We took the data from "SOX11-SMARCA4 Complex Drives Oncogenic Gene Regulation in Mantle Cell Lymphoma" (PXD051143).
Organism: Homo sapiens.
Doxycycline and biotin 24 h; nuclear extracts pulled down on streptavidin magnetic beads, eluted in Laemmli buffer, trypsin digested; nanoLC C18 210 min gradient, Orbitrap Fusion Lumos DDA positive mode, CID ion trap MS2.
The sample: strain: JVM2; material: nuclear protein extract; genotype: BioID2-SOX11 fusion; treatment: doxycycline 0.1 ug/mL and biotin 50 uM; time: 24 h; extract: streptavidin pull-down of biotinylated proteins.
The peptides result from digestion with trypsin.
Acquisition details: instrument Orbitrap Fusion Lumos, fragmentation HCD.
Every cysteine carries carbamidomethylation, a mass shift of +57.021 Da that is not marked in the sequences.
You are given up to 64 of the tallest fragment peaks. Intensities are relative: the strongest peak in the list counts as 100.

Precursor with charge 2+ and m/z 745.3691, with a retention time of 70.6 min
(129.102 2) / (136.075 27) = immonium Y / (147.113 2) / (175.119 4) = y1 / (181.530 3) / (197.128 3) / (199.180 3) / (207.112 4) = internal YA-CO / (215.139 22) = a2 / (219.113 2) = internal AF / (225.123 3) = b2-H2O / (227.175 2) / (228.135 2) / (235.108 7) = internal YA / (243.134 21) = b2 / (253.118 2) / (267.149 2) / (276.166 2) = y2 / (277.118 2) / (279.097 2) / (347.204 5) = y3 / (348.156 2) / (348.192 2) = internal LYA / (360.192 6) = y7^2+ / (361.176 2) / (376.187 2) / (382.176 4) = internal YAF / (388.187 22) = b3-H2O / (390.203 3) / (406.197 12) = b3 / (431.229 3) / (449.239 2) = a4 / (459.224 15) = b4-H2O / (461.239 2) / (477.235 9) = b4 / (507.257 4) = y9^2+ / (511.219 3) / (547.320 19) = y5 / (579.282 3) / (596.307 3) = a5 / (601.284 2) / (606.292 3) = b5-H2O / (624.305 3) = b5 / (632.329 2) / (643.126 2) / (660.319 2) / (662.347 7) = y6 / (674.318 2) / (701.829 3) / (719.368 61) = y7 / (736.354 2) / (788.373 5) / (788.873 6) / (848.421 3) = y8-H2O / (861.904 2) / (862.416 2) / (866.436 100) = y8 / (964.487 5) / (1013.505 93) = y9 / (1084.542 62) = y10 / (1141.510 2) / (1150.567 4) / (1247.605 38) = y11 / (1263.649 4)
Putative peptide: ELYAFFGDSLATR - 0.99
Elemental formula: C69H100N16O21
Calculated monoisotopic mass: 1488.7249 Da
Precursor error: -0.8 ppm
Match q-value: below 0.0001
Protein's organism: Homo sapiens
Neutral mass: 1488.724 Da
Residues whose order the peaks leave open: E1-L2, S9-L10